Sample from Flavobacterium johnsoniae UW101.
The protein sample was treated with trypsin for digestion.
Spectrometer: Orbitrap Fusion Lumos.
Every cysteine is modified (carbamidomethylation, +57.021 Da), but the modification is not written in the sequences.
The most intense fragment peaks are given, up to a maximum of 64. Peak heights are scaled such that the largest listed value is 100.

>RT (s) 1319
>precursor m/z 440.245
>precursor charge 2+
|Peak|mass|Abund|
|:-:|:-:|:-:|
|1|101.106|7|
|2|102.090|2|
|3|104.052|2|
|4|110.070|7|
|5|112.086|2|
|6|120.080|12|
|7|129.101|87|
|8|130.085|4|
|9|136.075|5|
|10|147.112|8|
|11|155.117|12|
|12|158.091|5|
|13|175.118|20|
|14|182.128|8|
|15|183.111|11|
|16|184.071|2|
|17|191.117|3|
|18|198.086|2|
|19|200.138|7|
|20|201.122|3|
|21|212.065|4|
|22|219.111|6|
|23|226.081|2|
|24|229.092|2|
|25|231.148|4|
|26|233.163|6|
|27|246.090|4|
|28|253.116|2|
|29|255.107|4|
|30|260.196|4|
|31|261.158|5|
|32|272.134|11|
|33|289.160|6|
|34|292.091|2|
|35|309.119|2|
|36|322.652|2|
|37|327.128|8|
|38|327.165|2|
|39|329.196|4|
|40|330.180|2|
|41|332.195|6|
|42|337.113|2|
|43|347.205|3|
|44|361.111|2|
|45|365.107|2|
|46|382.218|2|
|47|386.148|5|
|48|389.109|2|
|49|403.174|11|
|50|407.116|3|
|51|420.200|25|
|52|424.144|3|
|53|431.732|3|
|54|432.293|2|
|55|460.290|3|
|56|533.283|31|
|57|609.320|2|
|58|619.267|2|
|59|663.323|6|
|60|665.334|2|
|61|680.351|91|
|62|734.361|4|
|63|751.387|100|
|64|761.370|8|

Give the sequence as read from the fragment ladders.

The neutral mass is 878.475 Da for the 2+ precursor at m/z 440.245.

y ions read from the C-terminal end; the starting point is water plus a proton (19.018):
y1 175.118: +156.100 = R
y2 289.160: +114.042 = N
y3 420.200: +131.040 = M
y4 533.283: +113.083 = L/I
y5 680.351: +147.068 = F
y6 751.387: +71.036 = A
The gap from the last y ion to the whole peptide (MH+) is 128.10, which corresponds to K

b ions: N-terminus first, starting mass one proton (1.007):
b2 200.138: +199.131 = a gap, perhaps A + K
b3 347.205: +147.067 = F
b4 460.290: +113.085 = L/I
Subtracting water and the last b ion from MH+: 401.18 = an unassigned stretch

This spectrum was matched to KAFIMNR, which has a computed mass of 878.480 Da. The masses do not tell L from I, so that choice is not read from the ladders.

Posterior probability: 99%
Explained peaks: 751.387 = y6, 680.351 = y5, 533.283 = y4, 420.200 = y3, 175.118 = y1, 120.080 = immonium F, 183.111 = b2-NH3, 272.134 = y2-NH3, 403.174 = y3-NH3, 182.128 = b2-H2O, 200.138 = b2, 101.106 = a1, 663.323 = y5-NH3, 219.111 = AF internal, 332.195 = AFI internal, 289.160 = y2, 233.163 = FI-CO internal, 158.091 = y1-NH3, 261.158 = FI internal, 329.196 = b3-H2O, 246.090 = MN internal, 734.361 = y6-NH3, 191.117 = AF-CO internal, 347.205 = b3, 460.290 = b4, 431.732 = precursor-NH3 2+, 330.180 = b3-NH3, 112.086 = immonium R-NH3, 104.052 = immonium M, 432.293 = a4